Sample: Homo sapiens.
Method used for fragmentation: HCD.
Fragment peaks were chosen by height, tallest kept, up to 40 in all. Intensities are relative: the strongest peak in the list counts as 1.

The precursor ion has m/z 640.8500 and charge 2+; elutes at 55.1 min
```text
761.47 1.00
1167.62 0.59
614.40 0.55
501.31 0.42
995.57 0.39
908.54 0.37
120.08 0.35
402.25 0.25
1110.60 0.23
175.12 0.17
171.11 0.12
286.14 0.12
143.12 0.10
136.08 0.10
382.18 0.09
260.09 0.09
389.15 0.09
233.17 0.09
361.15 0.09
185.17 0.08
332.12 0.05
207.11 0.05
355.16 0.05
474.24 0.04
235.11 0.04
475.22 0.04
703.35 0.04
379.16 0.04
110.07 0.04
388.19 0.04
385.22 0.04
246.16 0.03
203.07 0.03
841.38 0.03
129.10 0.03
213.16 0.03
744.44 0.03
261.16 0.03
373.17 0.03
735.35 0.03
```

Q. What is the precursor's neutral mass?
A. 1279.685 Da [(m/z − 1.00728) × 2].

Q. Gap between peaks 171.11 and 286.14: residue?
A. The distance between the peaks is 115.03, which fits the residue mass of aspartate (D), 115.03.

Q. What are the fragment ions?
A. 761.47 y6 | 1167.62 y10 | 614.40 y5 | 501.31 y4 | 995.57 y8 | 908.54 y7 | 120.08 immonium F | 402.25 y3 | 1110.60 y9 | 175.12 y1 | 171.11 b2 | 286.14 b3 | 143.12 a2 | 382.18 internal SFF | 260.09 internal GDS | 233.17 internal FL-CO | 185.17 internal LV-CO | 207.11 internal SF-CO | 355.16 b4-H2O | 235.11 internal SF | 385.22 y3-NH3 | 203.07 internal DS | 213.16 internal LV | 744.44 y6-NH3 | 261.16 internal FL | 373.17 b4

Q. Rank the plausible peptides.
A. IGDSFFLVNLR (strong, 90%)